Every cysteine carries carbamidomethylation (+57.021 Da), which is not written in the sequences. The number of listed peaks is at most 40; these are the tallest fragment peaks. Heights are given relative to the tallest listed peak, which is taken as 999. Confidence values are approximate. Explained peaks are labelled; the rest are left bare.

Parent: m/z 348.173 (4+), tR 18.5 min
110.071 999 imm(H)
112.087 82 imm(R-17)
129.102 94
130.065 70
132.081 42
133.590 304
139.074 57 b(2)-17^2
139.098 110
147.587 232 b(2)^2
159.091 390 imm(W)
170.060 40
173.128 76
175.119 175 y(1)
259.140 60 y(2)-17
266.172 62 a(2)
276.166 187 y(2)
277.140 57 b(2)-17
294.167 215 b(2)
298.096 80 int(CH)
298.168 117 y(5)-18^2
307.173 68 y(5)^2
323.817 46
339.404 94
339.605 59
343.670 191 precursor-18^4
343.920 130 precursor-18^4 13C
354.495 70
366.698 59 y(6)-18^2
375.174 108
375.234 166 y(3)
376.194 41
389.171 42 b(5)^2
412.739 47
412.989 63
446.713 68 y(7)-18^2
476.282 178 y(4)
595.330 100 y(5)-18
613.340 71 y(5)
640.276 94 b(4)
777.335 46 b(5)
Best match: RHWCHHTVTR
Confidence in the match: 99%
Other candidates: none in contention
Calculated monoisotopic mass: 1388.6633 Da
Explained intensity: 76%
Cleavages seen: 7 of 9
Source protein: Collagen alpha-1(XXVI) chain (COL26A1, Q96A83)
Protein positions: 53-62
Measured neutral mass: 1388.663 Da

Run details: Sample organism: Homo sapiens. The proteins underwent trypsin digestion. Ions fragmented via HCD.